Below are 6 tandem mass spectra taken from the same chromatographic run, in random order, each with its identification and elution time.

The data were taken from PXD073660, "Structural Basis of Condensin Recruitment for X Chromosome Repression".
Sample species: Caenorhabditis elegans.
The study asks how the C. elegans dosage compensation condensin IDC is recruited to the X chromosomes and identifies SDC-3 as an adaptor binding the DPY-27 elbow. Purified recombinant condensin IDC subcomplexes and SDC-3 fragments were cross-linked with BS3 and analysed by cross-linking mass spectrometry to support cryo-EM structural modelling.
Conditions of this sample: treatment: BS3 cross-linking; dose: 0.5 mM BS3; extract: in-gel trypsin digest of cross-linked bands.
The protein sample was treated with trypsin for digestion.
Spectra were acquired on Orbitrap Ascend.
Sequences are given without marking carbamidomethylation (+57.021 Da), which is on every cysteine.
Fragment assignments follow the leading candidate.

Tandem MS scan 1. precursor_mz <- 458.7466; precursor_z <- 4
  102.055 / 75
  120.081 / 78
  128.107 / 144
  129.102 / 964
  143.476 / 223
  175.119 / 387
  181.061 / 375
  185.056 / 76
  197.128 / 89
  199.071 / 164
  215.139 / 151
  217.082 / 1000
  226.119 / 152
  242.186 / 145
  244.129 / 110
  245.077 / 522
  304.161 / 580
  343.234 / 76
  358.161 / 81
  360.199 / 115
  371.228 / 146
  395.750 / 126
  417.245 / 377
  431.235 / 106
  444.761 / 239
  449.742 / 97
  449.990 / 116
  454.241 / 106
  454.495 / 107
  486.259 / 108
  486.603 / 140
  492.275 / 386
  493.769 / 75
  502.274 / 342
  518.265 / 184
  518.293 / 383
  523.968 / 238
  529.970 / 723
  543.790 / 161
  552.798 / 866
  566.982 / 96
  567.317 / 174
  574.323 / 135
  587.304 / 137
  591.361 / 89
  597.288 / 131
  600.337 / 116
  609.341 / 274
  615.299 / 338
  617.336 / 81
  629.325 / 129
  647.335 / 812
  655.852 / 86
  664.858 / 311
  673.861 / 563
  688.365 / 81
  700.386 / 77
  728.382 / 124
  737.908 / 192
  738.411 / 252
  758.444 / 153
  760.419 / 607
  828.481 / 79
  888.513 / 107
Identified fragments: 217.08 = a2, 552.80 = y9^2, 647.34 = y5, 529.97 = y13^3, 760.42 = y6, 304.16 = y2, 673.86 = y11^2, 245.08 = b2, 175.12 = y1, 492.28 = y12^3, 518.29 = y4, 417.25 = y3, 502.27 = y8^2, 615.30 = b5, 664.86 = y11-18^2, 609.34 = y10^2, 738.41 = y12^2 13C, 444.76 = y7^2, 737.91 = y12^2, 543.79 = y9-18^2, 215.14 = int. LT, 371.23 = int. EIK, 242.19 = int. IK, 587.30 = a5, 597.29 = b5-18, 629.33 = y5-18, 728.38 = b6, 600.34 = y10-18^2, 244.13 = int. DK, 486.26 = b4, 888.51 = y7, 454.50 = parent-17^4, 454.24 = parent-18^4, 197.13 = int. LT-18, 358.16 = b3, 700.39 = a6, 102.06 = imm E
Top hit: DEIKELTDKIETLER
Chance of being right: 99%
Elution time: 57.0 minutes

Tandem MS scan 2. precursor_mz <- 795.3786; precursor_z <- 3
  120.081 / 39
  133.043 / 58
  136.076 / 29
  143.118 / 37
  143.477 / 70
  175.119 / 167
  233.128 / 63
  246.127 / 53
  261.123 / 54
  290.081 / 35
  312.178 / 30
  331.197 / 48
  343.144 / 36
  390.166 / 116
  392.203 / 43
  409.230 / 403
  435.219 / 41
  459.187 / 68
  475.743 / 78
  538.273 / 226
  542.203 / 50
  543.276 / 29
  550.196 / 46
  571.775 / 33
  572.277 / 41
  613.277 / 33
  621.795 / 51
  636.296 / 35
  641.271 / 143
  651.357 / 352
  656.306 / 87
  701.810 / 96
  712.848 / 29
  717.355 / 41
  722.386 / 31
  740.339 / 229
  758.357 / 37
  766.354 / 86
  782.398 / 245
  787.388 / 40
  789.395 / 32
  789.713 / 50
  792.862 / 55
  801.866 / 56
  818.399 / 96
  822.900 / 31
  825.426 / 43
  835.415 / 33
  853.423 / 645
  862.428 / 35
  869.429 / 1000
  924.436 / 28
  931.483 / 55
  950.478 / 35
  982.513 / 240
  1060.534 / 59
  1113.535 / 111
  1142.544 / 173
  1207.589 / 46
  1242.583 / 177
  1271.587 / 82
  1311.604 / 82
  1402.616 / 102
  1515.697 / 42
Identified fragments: 869.43 = y7, 853.42 = b8, 409.23 = y3, 651.36 = y5, 782.40 = y6, 982.51 = y8, 740.34 = b7, 538.27 = y4, 1242.58 = b11, 1142.54 = y9, 175.12 = y1, 641.27 = b6, 390.17 = int. PYE, 1113.54 = b10, 1402.62 = b12, 701.81 = b12^2, 766.35 = y12^2, 1271.59 = y10, 475.74 = b9^2, 233.13 = int. PY-28, 133.04 = imm C(cam), 801.87 = b14^2, 792.86 = b14-18^2, 261.12 = int. PY, 621.80 = b11^2, 542.20 = b5, 550.20 = int. PYEC, 825.43 = a8, 392.20 = y3-17, 1515.70 = b13, 572.28 = y9^2 13C, 435.22 = y7^2, 758.36 = b13^2, 290.08 = int. EC, 636.30 = y10^2, 950.48 = b9, 571.78 = y9^2, 835.42 = b8-18, 613.28 = a6, 822.90 = y13^2, 312.18 = y2, 136.08 = imm Y
Top hit: MTDGHVVLPYECISMIEPHR
Chance of being right: 99%
Elution time: 56.2 minutes

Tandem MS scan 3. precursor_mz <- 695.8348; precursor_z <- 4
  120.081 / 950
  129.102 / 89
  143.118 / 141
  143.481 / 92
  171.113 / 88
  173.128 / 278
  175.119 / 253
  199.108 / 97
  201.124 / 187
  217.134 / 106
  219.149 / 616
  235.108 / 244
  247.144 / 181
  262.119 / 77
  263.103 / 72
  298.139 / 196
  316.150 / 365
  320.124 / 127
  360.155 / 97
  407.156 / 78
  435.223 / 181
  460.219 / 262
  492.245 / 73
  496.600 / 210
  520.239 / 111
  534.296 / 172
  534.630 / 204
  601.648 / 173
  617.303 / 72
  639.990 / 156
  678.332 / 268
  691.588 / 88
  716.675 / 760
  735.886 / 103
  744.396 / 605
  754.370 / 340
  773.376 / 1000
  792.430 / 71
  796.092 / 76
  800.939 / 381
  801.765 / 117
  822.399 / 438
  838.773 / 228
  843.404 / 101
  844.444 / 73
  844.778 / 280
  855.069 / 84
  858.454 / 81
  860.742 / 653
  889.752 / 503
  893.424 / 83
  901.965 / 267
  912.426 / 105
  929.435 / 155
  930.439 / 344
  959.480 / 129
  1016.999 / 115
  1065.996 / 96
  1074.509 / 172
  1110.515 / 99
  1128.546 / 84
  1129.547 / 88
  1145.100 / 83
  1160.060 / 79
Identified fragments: 773.38 = y20^3, 120.08 = imm F, 716.68 = y18^3, 860.74 = y22^3, 744.40 = y12^2, 889.75 = y23^3, 822.40 = y21^3, 800.94 = y13^2, 316.15 = b3, 754.37 = y19^3, 173.13 = a2, 678.33 = y17^3, 901.97 = y15^2, 175.12 = y1, 235.11 = int. DF-28, 496.60 = y12^3, 534.63 = y13^3 13C, 298.14 = b3-18, 201.12 = b2, 601.65 = y15^3, 534.30 = y13^3, 1074.51 = y18^2, 639.99 = y16^3, 143.12 = int. GL-28, 959.48 = y16^2, 320.12 = int. DFG, 1017.00 = y17^2, 520.24 = b5, 735.89 = y12-17^2, 1066.00 = y18-17^2, 171.11 = int. GL, 858.45 = y14^2, 407.16 = int. SDFG, 262.12 = int. FN, 492.25 = a5, 263.10 = int. DF, 792.43 = y13-17^2
Top hit: LSDFGLDDDSDLPEFNRFPPATRR
Chance of being right: 99%
Elution time: 56.3 minutes

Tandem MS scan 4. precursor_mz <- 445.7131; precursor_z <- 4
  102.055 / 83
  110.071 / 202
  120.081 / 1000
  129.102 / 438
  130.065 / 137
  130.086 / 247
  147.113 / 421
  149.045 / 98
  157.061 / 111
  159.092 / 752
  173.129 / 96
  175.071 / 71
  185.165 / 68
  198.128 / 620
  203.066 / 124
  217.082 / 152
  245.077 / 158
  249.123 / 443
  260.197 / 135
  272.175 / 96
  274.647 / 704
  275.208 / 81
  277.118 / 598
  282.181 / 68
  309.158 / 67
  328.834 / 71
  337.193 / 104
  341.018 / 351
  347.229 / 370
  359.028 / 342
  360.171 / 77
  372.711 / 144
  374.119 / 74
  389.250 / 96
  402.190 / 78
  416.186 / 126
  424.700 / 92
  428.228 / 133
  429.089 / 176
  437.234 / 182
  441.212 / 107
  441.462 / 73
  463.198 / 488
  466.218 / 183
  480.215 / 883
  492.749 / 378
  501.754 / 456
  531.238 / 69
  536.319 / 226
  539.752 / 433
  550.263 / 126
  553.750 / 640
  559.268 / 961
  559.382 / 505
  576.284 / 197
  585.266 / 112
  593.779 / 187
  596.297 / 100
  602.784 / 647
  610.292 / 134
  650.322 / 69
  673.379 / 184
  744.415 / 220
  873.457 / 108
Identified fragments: 120.08 = imm F, 559.27 = y9^2, 159.09 = imm W, 602.78 = y10^2, 277.12 = b2, 463.20 = b3, 501.75 = y8^2, 249.12 = a2, 129.10 = y1-18, 147.11 = y1, 492.75 = y8-18^2, 130.09 = y1-17, 536.32 = y4, 744.42 = y6, 110.07 = imm H, 576.28 = b4, 593.78 = y10-18^2, 673.38 = y5, 437.23 = y7^2, 245.08 = int. DE, 217.08 = int. DE-28, 372.71 = y6^2, 428.23 = y7-18^2, 550.26 = y9-18^2, 203.07 = int. SD, 873.46 = y7, 441.21 = parent-18^4, 337.19 = y5^2, 389.25 = y3, 102.06 = imm E, 275.21 = y2, 402.19 = y10^3, 374.12 = int. DEE, 441.46 = parent-18^4 13C, 175.07 = int. SD-28, 650.32 = y11-18^2
Top hit: FEWLSDEEAHFNKK
Chance of being right: 99%
Elution time: 45.0 minutes

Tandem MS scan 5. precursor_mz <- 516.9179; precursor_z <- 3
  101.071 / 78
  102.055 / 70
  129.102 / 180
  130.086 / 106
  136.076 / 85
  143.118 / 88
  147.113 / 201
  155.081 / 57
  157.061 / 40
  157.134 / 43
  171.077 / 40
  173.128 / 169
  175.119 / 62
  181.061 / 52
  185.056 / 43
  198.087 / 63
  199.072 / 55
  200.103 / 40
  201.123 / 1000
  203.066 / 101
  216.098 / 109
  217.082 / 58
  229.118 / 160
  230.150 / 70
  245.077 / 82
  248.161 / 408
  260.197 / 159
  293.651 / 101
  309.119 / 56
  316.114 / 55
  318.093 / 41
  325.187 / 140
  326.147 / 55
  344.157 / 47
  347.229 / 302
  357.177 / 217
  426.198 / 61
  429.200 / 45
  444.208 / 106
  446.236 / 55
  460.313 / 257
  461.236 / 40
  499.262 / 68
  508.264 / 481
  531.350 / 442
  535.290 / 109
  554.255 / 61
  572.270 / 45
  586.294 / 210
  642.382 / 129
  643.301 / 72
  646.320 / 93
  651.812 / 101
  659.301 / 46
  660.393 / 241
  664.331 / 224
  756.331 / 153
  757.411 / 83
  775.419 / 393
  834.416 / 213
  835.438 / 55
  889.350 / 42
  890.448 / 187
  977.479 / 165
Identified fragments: 201.12 = a2, 531.35 = y5, 248.16 = y2, 775.42 = y7, 347.23 = y3, 460.31 = y4, 660.39 = y6, 357.18 = b3, 147.11 = y1, 890.45 = y8, 129.10 = y1-18, 977.48 = y9, 229.12 = b2, 642.38 = y6-18, 216.10 = int. QS, 130.09 = y1-17, 444.21 = b4, 203.07 = int. SD, 651.81 = y12-18^2, 757.41 = y7-18, 245.08 = int. DE, 101.07 = imm Q, 102.06 = imm E, 230.15 = y2-18, 198.09 = int. QS-18, 554.26 = b5-18, 426.20 = b4-18, 217.08 = int. DE-28, 326.15 = int. QSQ-18, 316.11 = int. DEA, 344.16 = int. QSQ, 659.30 = b6, 572.27 = b5, 429.20 = int. DEAL, 185.06 = int. SD-18, 889.35 = b8, 318.09 = int. SDD
Top hit: DIQSQSDDEALVTK
Chance of being right: 99%
Elution time: 28.3 minutes

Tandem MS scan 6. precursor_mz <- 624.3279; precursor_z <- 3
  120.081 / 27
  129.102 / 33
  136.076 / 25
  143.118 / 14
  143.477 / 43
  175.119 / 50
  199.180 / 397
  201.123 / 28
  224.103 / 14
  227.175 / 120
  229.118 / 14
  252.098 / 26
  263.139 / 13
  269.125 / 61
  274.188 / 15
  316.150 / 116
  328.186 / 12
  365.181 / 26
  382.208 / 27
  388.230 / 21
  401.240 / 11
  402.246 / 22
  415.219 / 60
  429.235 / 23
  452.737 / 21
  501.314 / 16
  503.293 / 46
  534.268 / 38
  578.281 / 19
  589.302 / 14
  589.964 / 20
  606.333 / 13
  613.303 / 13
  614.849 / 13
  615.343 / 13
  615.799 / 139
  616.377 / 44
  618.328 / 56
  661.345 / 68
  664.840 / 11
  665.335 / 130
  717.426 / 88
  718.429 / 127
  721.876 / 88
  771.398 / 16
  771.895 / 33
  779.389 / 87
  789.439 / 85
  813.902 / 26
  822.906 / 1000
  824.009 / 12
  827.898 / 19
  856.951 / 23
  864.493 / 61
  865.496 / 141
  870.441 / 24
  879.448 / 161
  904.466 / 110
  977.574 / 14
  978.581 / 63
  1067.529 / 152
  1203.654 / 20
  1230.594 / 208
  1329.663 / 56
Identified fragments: 822.91 = y13^2, 199.18 = a2, 1230.59 = y9, 879.45 = y14^2, 1067.53 = y8, 615.80 = y9^2, 665.34 = y10^2, 227.18 = b2, 316.15 = int. LSD, 904.47 = y7, 721.88 = y11^2, 779.39 = y12^2, 789.44 = y6, 661.35 = y5, 415.22 = int. SDIV, 1329.66 = y10, 618.33 = parent-18^3, 175.12 = y1, 534.27 = y8^2, 201.12 = int. LS, 813.90 = y13-18^2, 136.08 = imm Y, 870.44 = y14-18^2, 429.24 = b4, 452.74 = y7^2, 388.23 = y3, 501.31 = y4, 274.19 = y2, 229.12 = int. DI, 263.14 = int. VY, 328.19 = int. DIV, 401.24 = a4
Top hit: LLSDIVYYDKCLNVR
Chance of being right: 99%
Elution time: 54.4 minutes